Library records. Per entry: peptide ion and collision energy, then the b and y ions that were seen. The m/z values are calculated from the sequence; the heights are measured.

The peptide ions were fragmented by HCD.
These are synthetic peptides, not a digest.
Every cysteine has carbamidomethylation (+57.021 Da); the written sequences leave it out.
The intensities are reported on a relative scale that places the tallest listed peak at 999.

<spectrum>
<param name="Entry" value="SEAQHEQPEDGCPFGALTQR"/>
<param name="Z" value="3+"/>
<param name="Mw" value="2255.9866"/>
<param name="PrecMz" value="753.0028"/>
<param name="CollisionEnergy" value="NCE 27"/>
<moz>175.119 217.082 303.178 404.225 405.672 416.178 445.248 454.199 517.309 518.720 525.263 553.237 576.234 588.346 604.744 645.368 682.279 684.760 724.335 733.286 792.436 810.338 835.331 889.489 907.390 1036.433 1106.541 1151.460 1208.481 1221.568 1368.512</moz>
<height>39 62 26 85 15 113 740 17 90 34 72 34 70 83 72 402 55 125 155 20 158 515 21 999 13 73 47 50 82 53 189</height>
<ann>"y1" "b2" "y2" "y3" "b7^2" "b4" "y8^2" "b8^2" "y4" "b9^2" "y9^2" "b5" "b10^2" "y5" "b11^2" "y6" "b6" "b12^2" "y13^2" "b13^2" "y7" "b7" "b15^2" "y8" "b8" "b9" "y10" "b10" "b11" "y11" "b12"</ann>
</spectrum>

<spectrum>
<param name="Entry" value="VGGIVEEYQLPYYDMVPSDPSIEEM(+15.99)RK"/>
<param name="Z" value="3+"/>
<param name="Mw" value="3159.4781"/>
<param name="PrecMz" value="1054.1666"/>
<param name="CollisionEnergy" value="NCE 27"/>
<moz>147.113 157.097 214.119 327.203 426.271 450.249 503.255 555.314 560.769 579.292 604.285 652.811 684.356 702.345 708.334 825.379 847.420 906.911 975.478 988.442 1005.503 1036.969 1088.562 1093.511 1157.540 1207.562 1239.072 1303.593 1304.615 1368.114 1403.683 1417.649</moz>
<height>26 51 236 491 195 33 473 82 52 46 43 999 142 85 78 37 78 52 181 65 730 563 373 203 129 55 157 145 943 207 77 236</height>
<ann>"y1" "b2" "b3" "b4" "b5" "y3" "y8^2" "b6" "y9^2" "y4" "y10^2" "y11^2" "b7" "y12^2" "y5" "y14^2" "b8" "y15^2" "b9" "y16^2" "y8" "y17^2" "b10" "y18^2" "y19^2" "y10" "y20^2" "y21^2" "y11" "y22^2" "y12" "y23^2"</ann>
</spectrum>

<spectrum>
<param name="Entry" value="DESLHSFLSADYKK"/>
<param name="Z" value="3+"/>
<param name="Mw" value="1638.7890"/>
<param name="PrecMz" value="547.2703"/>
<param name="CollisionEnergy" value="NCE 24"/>
<moz>147.113 219.639 245.077 275.208 277.153 291.630 312.671 332.109 335.146 356.187 408.680 412.729 438.271 445.193 465.222 486.263 508.738 529.779 544.256 553.298 582.252 598.309 601.770 624.335 654.851 669.284 683.302 698.367 711.367 747.349 762.888 816.352 824.451 929.436 971.520 1016.468 1058.552 1087.505 1195.611 1202.532 1365.596</moz>
<height>59 34 448 27 21 6 84 67 14 315 61 97 107 4 95 11 81 68 5 168 32 257 12 181 109 24 10 999 460 4 29 177 62 90 14 15 27 3 3 11 9</height>
<ann>"y1" "y3^2" "b2" "y2" "y4^2" "b5^2" "y5^2" "b3" "b6^2" "y6^2" "b7^2" "y7^2" "y3" "b4" "b8^2" "y8^2" "b9^2" "y9^2" "b10^2" "y4" "b5" "y10^2" "b11^2" "y5" "y11^2" "b6" "b12^2" "y12^2" "y6" "b13^2" "y13^2" "b7" "y7" "b8" "y8" "b9" "y9" "b10" "y10" "b11" "b12"</ann>
</spectrum>

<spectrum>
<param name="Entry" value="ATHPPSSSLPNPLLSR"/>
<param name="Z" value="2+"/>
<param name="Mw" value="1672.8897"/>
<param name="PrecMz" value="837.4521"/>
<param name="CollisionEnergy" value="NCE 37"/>
<moz>173.092 175.119 262.151 310.151 375.235 407.204 488.319 585.372 634.354 682.880 699.415 751.410 796.468 878.437 909.552 996.584 1083.616 1089.532 1170.648 1267.700 1364.753</moz>
<height>26 222 52 415 32 16 16 152 126 864 25 30 824 19 110 122 151 21 293 705 999</height>
<ann>"b2" "y1" "y2" "b3" "y3" "b4" "y4" "y5" "y12^2" "y13^2" "y6" "y14^2" "y7" "b9" "y8" "y9" "y10" "b11" "y11" "y12" "y13"</ann>
</spectrum>

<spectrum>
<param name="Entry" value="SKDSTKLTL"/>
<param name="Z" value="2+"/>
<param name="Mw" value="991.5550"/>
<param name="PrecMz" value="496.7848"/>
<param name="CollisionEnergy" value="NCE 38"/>
<moz>132.102 216.134 233.150 331.161 431.237 453.269 474.329 519.241 647.336 662.408 760.420 777.435</moz>
<height>792 603 878 314 999 182 378 171 441 195 210 328</height>
<ann>"y1" "b2" "y2" "b3" "b8^2" "y8^2" "y4" "b5" "b6" "y6" "b7" "y7"</ann>
</spectrum>

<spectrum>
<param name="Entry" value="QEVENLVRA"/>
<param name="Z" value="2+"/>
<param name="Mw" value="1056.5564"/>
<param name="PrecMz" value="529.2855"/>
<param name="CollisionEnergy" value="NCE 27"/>
<moz>246.156 258.108 286.679 345.224 351.201 357.177 400.735 458.309 465.256 484.762 486.219 572.352 600.262 701.394 800.462 812.415 929.505</moz>
<height>517 388 8 485 38 150 150 408 8 171 29 918 10 999 839 10 110</height>
<ann>"y2" "b2" "y5^2" "y3" "y6^2" "b3" "y7^2" "y4" "y8^2" "b8^2" "b4" "y5" "b5" "y6" "y7" "b7" "y8"</ann>
</spectrum>

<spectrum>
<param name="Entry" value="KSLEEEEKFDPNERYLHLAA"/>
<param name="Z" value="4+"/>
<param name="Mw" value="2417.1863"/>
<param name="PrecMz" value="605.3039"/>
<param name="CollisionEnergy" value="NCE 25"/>
<moz>161.092 216.134 274.176 411.235 458.261 482.577 525.276 560.780 568.290 587.304 592.315 611.304 618.293 649.828 654.318 669.993 697.332 715.680 716.346 723.362 735.027 753.374 764.038 787.410 845.389 1004.487</moz>
<height>175 24 96 29 18 24 31 21 153 77 874 54 672 40 34 127 36 999 819 130 163 179 500 34 55 50</height>
<ann>"y2" "b2" "y3" "y4" "b4" "y12^3" "y13^3" "b9^2" "y14^3" "b5" "y10^2" "y15^3" "b10^2" "y11^2" "y16^3" "b16^3" "y17^3" "b17^3" "b6" "y12^2" "y18^3" "b18^3" "y19^3" "y13^2" "b7" "b16^2"</ann>
</spectrum>

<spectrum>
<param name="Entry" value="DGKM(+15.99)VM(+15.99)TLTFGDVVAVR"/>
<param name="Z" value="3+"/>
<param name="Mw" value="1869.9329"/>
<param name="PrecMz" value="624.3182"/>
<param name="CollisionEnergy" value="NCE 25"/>
<moz>173.056 175.119 274.187 345.224 347.649 398.172 431.743 444.293 454.714 482.267 505.238 543.361 547.254 578.772 607.283 658.388 664.797 694.290 714.331 715.410 795.338 862.478 878.460 908.422 963.526 1009.469 1177.658</moz>
<height>18 70 56 155 69 214 170 367 150 128 356 160 72 63 70 249 142 94 32 999 248 720 62 175 810 180 18</height>
<ann>"b2" "y1" "y2" "y3" "b6^2" "b7^2" "y8^2" "y4" "b8^2" "y9^2" "b9^2" "y5" "b5" "b10^2" "b11^2" "y6" "b12^2" "b6" "b13^2" "y7" "b7" "y8" "y16^2" "b8" "y9" "b9" "y11"</ann>
</spectrum>

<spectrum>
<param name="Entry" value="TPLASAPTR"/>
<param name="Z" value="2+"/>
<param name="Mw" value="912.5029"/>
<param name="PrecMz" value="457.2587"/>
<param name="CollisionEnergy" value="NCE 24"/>
<moz>175.119 199.108 312.192 358.208 373.219 383.229 406.735 444.257 531.289 602.326 715.410</moz>
<height>140 340 384 119 284 404 999 319 978 722 373</height>
<ann>"y1" "b2" "b3" "y7^2" "y3" "b4" "y8^2" "y4" "y5" "y6" "y7"</ann>
</spectrum>

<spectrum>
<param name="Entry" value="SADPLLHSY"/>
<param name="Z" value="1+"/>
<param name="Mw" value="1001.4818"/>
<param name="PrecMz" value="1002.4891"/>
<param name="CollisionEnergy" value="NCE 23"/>
<moz>371.156 406.172 484.240 519.256 597.324 632.340 729.393 734.383 821.415 844.420</moz>
<height>8 668 58 152 209 10 999 652 367 78</height>
<ann>"b4" "y3" "b5" "y4" "b6" "y5" "y6" "b7" "b8" "y7"</ann>
</spectrum>

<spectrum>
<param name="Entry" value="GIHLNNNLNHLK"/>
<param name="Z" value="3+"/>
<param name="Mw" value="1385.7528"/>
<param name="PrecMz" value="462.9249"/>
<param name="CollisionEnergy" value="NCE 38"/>
<moz>147.113 171.113 199.132 256.153 260.197 308.172 312.695 397.256 421.256 511.299 535.299 624.383 649.342 738.426 763.385 852.469 966.512 1079.596</moz>
<height>291 13 11 12 251 999 12 335 324 460 241 243 208 41 93 15 14 15</height>
<ann>"y1" "b2" "y3^2" "y4^2" "y2" "b3" "y5^2" "y3" "b4" "y4" "b5" "y5" "b6" "y6" "b7" "y7" "y8" "y9"</ann>
</spectrum>

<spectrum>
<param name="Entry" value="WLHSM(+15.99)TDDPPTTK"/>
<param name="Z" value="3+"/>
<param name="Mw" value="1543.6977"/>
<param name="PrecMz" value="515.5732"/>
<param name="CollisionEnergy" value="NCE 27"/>
<moz>147.113 223.634 248.160 272.160 300.171 329.674 336.152 349.208 386.676 437.230 444.189 446.261 501.703 524.262 543.314 550.229 623.274 658.341 671.297 679.816 772.345 773.368 874.415 887.372 1002.399 1108.483</moz>
<height>27 4 31 234 6 15 27 20 28 39 98 202 144 15 999 12 22 120 55 74 13 60 34 25 71 7</height>
<ann>"y1" "y4^2" "y2" "y5^2" "b2" "y6^2" "b5^2" "y3" "b6^2" "b3" "b7^2" "y4" "b8^2" "b4" "y5" "b9^2" "y11^2" "y6" "b5" "y12^2" "b6" "y7" "y8" "b7" "b8" "y10"</ann>
</spectrum>

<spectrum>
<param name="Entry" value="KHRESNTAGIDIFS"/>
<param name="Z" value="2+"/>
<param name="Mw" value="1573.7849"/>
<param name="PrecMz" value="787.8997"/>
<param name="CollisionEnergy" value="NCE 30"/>
<moz>253.118 266.161 366.202 422.262 427.217 462.736 481.229 491.247 547.789 551.305 605.302 638.337 661.844 723.852 735.378 752.380 853.427 924.465 981.486 1094.570 1209.597 1309.638 1322.681 1446.697</moz>
<height>115 14 6 13 19 74 4 113 142 13 999 7 432 17 205 30 20 44 43 40 137 10 29 7</height>
<ann>"y2" "b2" "y3" "b3" "b7^2" "b8^2" "y4" "b9^2" "b10^2" "b4" "b11^2" "b5" "b12^2" "y13^2" "b13^2" "b6" "b7" "b8" "b9" "b10" "b11" "y12" "b12" "y13"</ann>
</spectrum>

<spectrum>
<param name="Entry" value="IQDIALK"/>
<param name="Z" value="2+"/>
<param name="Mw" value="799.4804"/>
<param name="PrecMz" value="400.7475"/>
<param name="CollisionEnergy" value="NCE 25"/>
<moz>147.113 242.150 260.197 331.234 444.318 541.298 559.345 687.404</moz>
<height>319 256 84 140 124 92 791 999</height>
<ann>"y1" "b2" "y2" "y3" "y4" "b5" "y5" "y6"</ann>
</spectrum>